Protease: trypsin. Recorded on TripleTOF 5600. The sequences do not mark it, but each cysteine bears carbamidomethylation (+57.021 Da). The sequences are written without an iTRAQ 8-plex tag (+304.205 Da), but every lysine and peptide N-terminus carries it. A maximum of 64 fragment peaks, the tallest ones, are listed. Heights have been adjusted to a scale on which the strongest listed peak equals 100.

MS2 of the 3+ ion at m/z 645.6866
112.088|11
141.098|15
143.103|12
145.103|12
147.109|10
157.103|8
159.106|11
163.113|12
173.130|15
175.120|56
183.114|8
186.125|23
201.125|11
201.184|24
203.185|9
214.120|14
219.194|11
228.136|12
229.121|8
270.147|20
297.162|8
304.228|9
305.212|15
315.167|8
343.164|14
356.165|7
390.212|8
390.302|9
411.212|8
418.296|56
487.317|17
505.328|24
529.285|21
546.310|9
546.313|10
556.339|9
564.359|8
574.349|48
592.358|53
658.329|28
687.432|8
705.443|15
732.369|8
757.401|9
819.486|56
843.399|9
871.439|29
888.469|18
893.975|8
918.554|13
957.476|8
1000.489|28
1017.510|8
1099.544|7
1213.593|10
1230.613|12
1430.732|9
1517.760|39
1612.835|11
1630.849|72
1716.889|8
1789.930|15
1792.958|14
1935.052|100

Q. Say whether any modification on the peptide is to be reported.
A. No.

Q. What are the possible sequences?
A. LSSINVENVETNRR
P(correct): 99%
Close rivals: none in contention

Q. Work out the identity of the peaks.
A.
mz,ion
1935.052,parent
819.486,b5
418.296,b1
175.120,y1
592.358,b3
574.349,b3-H2O
1517.760,y13
871.439,y7-NH3
658.329,y5-NH3
505.328,b2
186.125,int. NV-CO
529.285,y4-NH3
888.469,y7
487.317,b2-H2O
305.212,cleaved tag
705.443,b4
173.130,int. SI-CO
214.120,int. NV
918.554,b6
1230.613,y10
112.088,Imm-R-NH3
201.125,int. SI
1213.593,y10-NH3
390.302,a1
546.310,y4
1430.732,y12
564.359,a3
1017.510,y8
315.167,int. SIN
183.114,int. SI-H2O
687.432,b4-H2O
1099.544,y9-NH3

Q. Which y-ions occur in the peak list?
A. y1, y4, y7, y8, y10, y12 and y13.

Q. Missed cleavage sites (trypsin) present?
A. 1 skipped, after R13.